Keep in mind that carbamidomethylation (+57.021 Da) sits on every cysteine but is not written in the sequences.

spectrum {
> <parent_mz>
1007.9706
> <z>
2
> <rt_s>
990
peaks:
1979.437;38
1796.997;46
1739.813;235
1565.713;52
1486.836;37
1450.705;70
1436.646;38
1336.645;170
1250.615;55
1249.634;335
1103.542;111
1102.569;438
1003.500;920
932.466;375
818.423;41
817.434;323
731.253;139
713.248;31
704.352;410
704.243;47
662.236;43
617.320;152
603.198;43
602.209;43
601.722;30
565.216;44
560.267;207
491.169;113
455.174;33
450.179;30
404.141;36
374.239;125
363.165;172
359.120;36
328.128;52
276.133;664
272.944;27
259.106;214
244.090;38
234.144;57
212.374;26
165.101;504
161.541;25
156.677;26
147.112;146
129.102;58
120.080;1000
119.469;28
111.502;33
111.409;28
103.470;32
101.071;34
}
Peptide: FQSSDNSFVADLSNENLK
Confidence in the match: 0.99
Next best: n/a
Mods: none
Calculated monoisotopic mass: 2013.9280 Da
Mass error: -0.7 ppm
Cleavages seen: 14 of 17
Taxon: Dictyostelium discoideum
Observed mass: 2013.927 Da
Explained peaks:
101.07  imm. Q
120.08  imm. F
129.10  y1-H2O
147.11  y1
244.09  internal NE
259.11  b2-NH3
276.13  b2
363.17  b3
374.24  y3
404.14  internal SSDN
565.22  b5
617.32  y5
662.24  b6-NH3
704.35  y6
817.43  y7
932.47  y8
1003.50  y9
1102.57  y10
1249.63  y11
1336.65  y12
1450.71  y13
1565.71  y14
1739.81  y16

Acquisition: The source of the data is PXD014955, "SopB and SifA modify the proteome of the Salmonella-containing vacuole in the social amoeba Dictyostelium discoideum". Organisms in this study: Dictyostelium discoideum and Salmonella enterica subsp. enterica serovar Typhimurium str. 14028S. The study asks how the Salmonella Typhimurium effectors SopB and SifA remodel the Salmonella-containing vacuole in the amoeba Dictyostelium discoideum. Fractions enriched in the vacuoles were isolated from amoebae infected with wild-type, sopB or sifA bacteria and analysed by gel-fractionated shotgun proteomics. The sample: fraction: gel slice 4. The proteins had been digested by trypsin. MS/MS on Q Exactive, fragmentation by HCD.